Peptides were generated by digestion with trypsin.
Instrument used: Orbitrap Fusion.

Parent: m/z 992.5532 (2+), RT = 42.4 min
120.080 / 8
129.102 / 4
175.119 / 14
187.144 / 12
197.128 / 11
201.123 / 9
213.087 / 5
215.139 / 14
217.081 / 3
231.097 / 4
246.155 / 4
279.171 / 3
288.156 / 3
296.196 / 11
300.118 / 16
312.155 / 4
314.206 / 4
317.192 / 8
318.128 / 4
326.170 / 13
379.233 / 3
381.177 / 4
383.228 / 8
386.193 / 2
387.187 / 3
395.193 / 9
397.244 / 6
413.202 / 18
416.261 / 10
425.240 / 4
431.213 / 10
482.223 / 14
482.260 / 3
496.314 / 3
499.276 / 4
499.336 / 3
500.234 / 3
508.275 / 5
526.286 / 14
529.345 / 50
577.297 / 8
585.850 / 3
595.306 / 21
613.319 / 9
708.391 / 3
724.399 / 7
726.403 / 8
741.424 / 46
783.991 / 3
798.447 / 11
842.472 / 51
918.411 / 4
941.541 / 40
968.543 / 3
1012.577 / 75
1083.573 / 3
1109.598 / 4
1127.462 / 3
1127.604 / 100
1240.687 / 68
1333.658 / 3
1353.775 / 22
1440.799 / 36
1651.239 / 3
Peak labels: 175.119 [y1], 187.144 [a2], 197.128 [b2-H2O], 201.123 [int(SL)], 213.087 [int(PD)], 215.139 [b2], 217.081 [int(ES)], 231.097 [int(TE)], 246.155 [y2], 288.156 [int(SLS)], 296.196 [int(LSL-H2O)], 300.118 [int(TES-H2O)], 314.206 [int(LSL)], 317.192 [y3], 318.128 [int(TES)], 326.170 [b3-H2O], 387.187 [int(DAVT)], 413.202 [b4-H2O], 416.261 [y4], 425.240 [int(PDIV)], 431.213 [b4], 526.286 [b5-H2O], 529.345 [y5], 613.319 [b6-H2O], 724.399 [y7-NH3], 726.403 [b7-H2O], 741.424 [y7], 842.472 [y8], 941.541 [y9], 1012.577 [y10], 1109.598 [y11-H2O], 1127.604 [y11], 1240.687 [y12], 1353.775 [y13], 1440.799 [y14]
ID: LTESLSLIDAVTPDIVAAR
Probability correct: 0.99
Mods: none; Molecular formula: C87H150N22O30; Theoretical neutral mass: 1983.0888 Da; Matched intensity: 82%; Observed mass: 1983.092 Da